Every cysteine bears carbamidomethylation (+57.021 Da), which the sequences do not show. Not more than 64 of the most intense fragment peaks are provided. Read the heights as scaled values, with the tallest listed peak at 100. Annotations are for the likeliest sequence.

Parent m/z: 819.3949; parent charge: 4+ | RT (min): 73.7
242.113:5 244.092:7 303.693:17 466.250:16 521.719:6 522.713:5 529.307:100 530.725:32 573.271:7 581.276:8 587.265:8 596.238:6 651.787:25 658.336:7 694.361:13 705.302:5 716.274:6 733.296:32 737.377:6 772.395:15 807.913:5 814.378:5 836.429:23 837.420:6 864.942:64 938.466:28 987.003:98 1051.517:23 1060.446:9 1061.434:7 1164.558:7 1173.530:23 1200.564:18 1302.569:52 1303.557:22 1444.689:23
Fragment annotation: y5 529.307, y15^2+ 772.395, y16^2+ +A 807.913, y17^2+ +G 836.429, y18^2+ +G 864.942, y19^2+ +F 938.466, y20^2+ +P 987.003, y20^3+ 658.336, y21^2+ +E 1051.517, b2 +NE 244.092, b5 +THN 596.238, b6 +H 733.296, b9 +PTE 1060.446, b9^2+ 530.725, b10 +I 1173.530, b10^2+ 587.265, b11 +E 1302.569, b11^2+ 651.787, b6-NH3 716.274, b9-H2O^2+ 521.719, a6 705.302
Ranked matches:
1) NETHNHPTEIEPFGGAATCIGGAIRDPLSGR (90%)
Mods: only the fixed ones
Formula: C138H216N44O47S
Calculated monoisotopic mass: 3273.5585 Da
Precursor error: -2.4 ppm
Bonds covered: 12 of 30
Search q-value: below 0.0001
From protein: Phosphoribosylformylglycinamidine synthase (IGS65_007835, A0AAX1K1G7)
Protein's organism: Streptococcus mutans
Order taken from the database: N1-E2, T3-N5, P7-E9, A17-D26, P27-R31

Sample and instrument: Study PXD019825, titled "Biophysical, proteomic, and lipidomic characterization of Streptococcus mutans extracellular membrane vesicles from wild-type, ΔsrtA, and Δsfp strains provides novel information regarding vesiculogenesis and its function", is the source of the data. The sample was prepared from Streptococcus mutans serotype C. Sample details: material: cytoplasmic membrane; medium: Terleckyj defined medium; genotype: srtA deletion. Protease for the digest: trypsin. Measurements were performed with Q Exactive HF as the instrument.